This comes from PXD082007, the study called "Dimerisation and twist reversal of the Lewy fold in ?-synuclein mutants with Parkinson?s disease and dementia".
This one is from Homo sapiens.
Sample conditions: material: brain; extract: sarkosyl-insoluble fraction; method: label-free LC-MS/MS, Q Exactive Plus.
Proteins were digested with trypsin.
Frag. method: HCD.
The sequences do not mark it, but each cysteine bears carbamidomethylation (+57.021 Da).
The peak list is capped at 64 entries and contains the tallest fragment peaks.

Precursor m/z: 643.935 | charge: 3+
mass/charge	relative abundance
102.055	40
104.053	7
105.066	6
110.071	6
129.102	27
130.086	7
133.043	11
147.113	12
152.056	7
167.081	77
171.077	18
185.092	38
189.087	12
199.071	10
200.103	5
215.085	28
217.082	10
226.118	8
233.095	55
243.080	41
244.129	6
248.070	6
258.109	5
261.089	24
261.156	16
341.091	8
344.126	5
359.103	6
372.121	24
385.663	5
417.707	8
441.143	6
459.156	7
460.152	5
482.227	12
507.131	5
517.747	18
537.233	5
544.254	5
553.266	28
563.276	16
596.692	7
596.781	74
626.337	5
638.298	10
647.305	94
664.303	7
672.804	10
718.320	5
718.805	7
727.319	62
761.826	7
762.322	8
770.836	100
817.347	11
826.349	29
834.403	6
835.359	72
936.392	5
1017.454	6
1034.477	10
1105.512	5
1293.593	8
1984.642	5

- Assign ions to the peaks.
  770.836 (y15(2+)); 647.305 (y13(2+)); 596.781 (y12(2+)); 835.359 (y16(2+)); 727.319 (y14(2+)); 233.095 (a2); 243.080 (b2-H2O); 102.055 (a1); 826.349 (y16-H2O(2+)); 553.266 (y11(2+)); 129.102 (y1-H2O); 372.121 (b3-H2O); 261.089 (b2); 517.747 (y10(2+)); 171.077 (internal-TS-H2O); 563.276 (y6); 261.156 (y2); 189.087 (internal-TS); 147.113 (y1); 482.227 (y9(2+)); 133.043 (immonium C(cam)); 1034.477 (y10); 638.298 (y13-H2O(2+)); 217.082 (internal-ES); 199.071 (internal-ES-H2O); 1293.593 (y13); 762.322 (y15-NH3(2+)); 417.707 (y8(2+)); 104.053 (immonium M); 718.805 (y14-NH3(2+)); 761.826 (y15-H2O(2+)); 130.086 (y1-NH3); 459.156 (b4-H2O); 244.129 (y2-NH3); 248.070 (internal-SC); 834.403 (y8); 1017.454 (y10-NH3); 718.320 (y14-H2O(2+)); 1105.512 (y11); 544.254 (y11-H2O(2+))

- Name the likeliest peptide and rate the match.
  EMESCTSAAERDGSGTNK
Confidence: high
Alternatives: none

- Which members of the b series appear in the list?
  b2.

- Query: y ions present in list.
  y1, y2, y6, y8, y9, y10, y11, y12, y13, y14, y15 and y16.

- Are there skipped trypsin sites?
  Missed cleavages: 1; C-terminal to R11.